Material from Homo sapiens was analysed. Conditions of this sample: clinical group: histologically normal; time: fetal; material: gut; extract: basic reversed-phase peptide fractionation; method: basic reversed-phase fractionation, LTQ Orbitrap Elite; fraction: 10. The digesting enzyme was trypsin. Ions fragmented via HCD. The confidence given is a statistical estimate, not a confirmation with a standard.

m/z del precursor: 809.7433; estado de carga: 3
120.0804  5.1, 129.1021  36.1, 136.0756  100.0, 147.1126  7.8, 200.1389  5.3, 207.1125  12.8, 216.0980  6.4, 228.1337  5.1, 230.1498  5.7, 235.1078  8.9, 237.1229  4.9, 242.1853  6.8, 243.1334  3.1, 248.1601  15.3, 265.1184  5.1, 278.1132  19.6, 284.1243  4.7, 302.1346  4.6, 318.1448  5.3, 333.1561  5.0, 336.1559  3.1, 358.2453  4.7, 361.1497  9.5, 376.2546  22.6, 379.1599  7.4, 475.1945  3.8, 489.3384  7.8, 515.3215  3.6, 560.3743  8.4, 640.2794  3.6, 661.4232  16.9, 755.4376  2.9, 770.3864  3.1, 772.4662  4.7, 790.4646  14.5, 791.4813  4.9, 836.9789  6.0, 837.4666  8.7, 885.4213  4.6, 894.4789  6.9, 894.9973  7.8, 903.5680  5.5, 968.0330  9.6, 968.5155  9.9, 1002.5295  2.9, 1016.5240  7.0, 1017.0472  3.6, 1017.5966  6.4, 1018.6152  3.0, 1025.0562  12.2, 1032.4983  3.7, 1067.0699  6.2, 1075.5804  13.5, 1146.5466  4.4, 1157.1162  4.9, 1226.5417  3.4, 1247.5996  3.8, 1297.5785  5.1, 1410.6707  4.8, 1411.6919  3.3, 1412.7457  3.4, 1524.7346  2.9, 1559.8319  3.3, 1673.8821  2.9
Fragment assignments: 147.1126 y1 +K, 248.1601 y2 +T, 376.2546 y3 +K, 489.3384 y4 +I, 560.3743 y5 +A, 661.4232 y6 +T, 790.4646 y7 +E, 1017.5966 y9 +NI, 894.4789 y16²⁺, 278.1132 b2 +(carb)-AY, 379.1599 b3 +T, 640.2794 b5 +NF, 129.1021 y1-H2O, 230.1498 y2-H2O, 358.2453 y3-H2O, 1016.5240 y18-NH3²⁺, 361.1497 b3-H2O, 475.1945 b4-H2O, 200.1389 internal-LN-CO, 216.0980 internal-TN, 228.1337 internal-LN, 237.1229 internal-YT-CO, 242.1853 internal-IK, 243.1334 internal-IE, 265.1184 internal-YT, 284.1243 internal-ETA-H2O, 302.1346 internal-ETA, 120.0804 F immonium, 136.0756 Y immonium
Putative peptide: (carb)-AYTNFDAERDALNIETAIKTK
Certainty: confident, 99%
PTMs: carbamylation on the N-terminus | Theoretical neutral mass: 2426.2078 Da | Precursor error: +0.1 ppm | Observed mass: 2426.208 Da | Order taken from the database: A1-Y2, N4-F5, D6-L12, N13-I14